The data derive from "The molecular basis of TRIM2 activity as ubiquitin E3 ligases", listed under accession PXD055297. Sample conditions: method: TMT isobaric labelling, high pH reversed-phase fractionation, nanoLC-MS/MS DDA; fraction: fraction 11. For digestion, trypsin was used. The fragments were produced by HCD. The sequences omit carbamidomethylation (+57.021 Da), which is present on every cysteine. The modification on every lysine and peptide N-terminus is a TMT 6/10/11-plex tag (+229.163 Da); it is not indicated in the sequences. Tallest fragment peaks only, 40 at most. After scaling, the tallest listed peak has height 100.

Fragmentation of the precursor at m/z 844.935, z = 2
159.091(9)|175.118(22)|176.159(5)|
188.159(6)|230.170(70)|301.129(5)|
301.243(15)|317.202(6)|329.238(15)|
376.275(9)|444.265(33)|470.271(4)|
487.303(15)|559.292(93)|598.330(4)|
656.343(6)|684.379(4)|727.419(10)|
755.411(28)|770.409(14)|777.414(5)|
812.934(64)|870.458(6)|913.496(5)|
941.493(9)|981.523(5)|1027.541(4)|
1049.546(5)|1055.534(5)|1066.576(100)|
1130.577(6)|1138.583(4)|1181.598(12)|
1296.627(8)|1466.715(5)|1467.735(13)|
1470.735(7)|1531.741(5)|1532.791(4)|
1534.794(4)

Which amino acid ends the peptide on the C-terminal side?
R = arginine.

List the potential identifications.
VDDPVWNM(+15.99)QIAR, firm, 99%

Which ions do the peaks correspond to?
159.091 (imm. W), 175.118 (y1), 230.170 (tag ion), 301.129 (internal WN), 301.243 (a1), 329.238 (b1), 444.265 (b2), 470.271 (y4-NH3), 487.303 (y4), 559.292 (b3), 656.343 (b4), 684.379 (y6-CH4SO), 727.419 (a5), 755.411 (b5), 812.934 (parent-CH4SO++), 870.458 (y7-CH4SO), 913.496 (a6), 941.493 (b6), 1027.541 (a7), 1055.534 (b7), 1066.576 (y9-CH4SO), 1130.577 (y9), 1181.598 (y10-CH4SO), 1296.627 (y11-CH4SO)

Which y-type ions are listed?
y1, y4 and y9.